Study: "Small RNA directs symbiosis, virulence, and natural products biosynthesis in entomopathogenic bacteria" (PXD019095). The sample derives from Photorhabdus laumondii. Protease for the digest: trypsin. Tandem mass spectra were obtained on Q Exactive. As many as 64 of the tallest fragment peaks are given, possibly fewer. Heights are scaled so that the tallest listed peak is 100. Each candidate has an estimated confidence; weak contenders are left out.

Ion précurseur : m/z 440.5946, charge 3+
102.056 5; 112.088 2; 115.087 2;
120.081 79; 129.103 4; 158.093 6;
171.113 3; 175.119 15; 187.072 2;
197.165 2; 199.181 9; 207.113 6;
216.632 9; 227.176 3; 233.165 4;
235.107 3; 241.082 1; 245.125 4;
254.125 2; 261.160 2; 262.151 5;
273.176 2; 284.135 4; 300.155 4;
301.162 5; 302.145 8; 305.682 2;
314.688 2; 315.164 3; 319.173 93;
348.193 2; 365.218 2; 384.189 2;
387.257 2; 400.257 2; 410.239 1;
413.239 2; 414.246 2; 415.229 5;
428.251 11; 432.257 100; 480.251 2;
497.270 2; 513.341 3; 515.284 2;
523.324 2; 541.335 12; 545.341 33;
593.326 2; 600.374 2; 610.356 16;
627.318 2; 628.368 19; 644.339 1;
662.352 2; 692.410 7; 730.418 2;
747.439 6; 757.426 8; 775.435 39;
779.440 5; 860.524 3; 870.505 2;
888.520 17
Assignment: KGELLSFLIGSR, very strong, 99%
Bond coverage: 9 of 11; Residues the ladder does not order: K1-E3
Fragment annotation:
imm E 102.056
imm R-NH3 112.088
imm F 120.081
internal IG 171.113
y1 175.119
internal GE 187.072
internal LL-CO 199.181
internal SF-CO 207.113
y4 2+ 216.632
internal LL 227.176
internal FL-CO 233.165
internal SF 235.107
y2-NH3 245.125
internal FL 261.160
y2 262.151
y5 2+ 273.176
internal GEL 300.155
y3-H2O 301.162
y3-NH3 302.145
b6-H2O 2+ 305.682
b6 2+ 314.688
b3 315.164
y3 319.173
internal LSF 348.193
a4 400.257
b4-H2O 410.239
internal GELL 413.239
y4-H2O 414.246
y4-NH3 415.229
b4 428.251
y4 432.257
a5 513.341
b5-H2O 523.324
b5 541.335
y5 545.341
a6 600.374
b6-H2O 610.356
b6 628.368
y6 692.410
a7 747.439
b7-H2O 757.426
b7 775.435
y7 779.440
a8 860.524
b8-H2O 870.505
b8 888.520